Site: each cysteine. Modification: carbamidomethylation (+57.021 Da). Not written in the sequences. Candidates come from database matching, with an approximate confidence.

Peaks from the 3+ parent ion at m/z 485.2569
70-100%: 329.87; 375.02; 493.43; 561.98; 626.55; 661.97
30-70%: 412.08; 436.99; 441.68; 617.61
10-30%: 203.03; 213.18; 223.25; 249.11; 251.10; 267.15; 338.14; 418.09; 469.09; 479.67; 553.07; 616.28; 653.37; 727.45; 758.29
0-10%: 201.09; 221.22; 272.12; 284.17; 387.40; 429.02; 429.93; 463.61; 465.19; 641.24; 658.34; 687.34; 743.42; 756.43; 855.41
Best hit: MAEHIVDLVRDR
Posterior probability: 99%
Molecular formula: C61H104N20O19S | Calculated monoisotopic mass: 1452.7507 Da | Error: -1.3 ppm | Share of listed intensity explained: 58% | Protein: Aerobic glycerol-3-phosphate dehydrogenase (glpD, P18158) | Organism: Bacillus subtilis
Fragment ions: [(203.03, "b2+"), (272.12, "y2-H2O+"), (375.02, "y9+++"), (387.40, "y6++"), (418.09, "y10+++"), (436.99, "y7++"), (441.68, "y11+++"), (469.09, "b4+"), (493.43, "y8++"), (561.98, "y9++"), (626.55, "y10++"), (658.34, "y5+"), (661.97, "y11++")]

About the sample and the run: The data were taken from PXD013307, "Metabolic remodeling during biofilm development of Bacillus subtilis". The origin of the sample is Bacillus subtilis subsp. subtilis NCIB 3610 = ATCC 6051 = DSM 10. The protease used was trypsin. Fragmentation = HCD. The fragment scans are low resolution (about ±0.5 m/z).